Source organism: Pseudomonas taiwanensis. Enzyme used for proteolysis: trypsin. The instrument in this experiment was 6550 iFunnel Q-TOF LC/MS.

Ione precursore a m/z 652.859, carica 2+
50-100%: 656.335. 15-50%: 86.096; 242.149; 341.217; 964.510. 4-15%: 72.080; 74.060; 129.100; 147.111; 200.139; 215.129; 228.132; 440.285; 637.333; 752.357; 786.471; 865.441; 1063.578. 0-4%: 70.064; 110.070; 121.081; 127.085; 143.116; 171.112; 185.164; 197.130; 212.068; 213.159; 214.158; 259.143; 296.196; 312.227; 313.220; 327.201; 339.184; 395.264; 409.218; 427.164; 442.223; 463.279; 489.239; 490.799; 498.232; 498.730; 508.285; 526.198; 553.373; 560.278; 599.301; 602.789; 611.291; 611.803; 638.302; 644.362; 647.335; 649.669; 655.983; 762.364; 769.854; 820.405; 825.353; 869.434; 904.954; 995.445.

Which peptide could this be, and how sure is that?
GAIVVLDEVAYR [firm, 99%]

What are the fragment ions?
[(72.080, "immonium V"), (86.096, "immonium L/I"), (143.116, "int(VA-CO)"), (171.112, "int(VA)"), (185.164, "int(IV-CO)"), (213.159, "int(IV)"), (214.158, "a3"), (242.149, "b3"), (312.227, "int(IVV)"), (313.220, "a4"), (341.217, "b4"), (409.218, "y3"), (440.285, "b5"), (508.285, "y4"), (553.373, "b6"), (637.333, "y5"), (644.362, "p-NH3²⁺"), (752.357, "y6"), (865.441, "y7"), (964.510, "y8"), (1063.578, "y9")]

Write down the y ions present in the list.
y3, y4, y5, y6, y7, y8 and y9.

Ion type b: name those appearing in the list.
b3, b4, b5 and b6.

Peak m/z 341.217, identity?
Peak at m/z 341.217, assigned b4: the first 4 residues (GAIV), charge 1+.

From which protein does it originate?
Class I SAM-dependent methyltransferase (HU747_17670, A0ABR6VAK0), residues 195 to 206.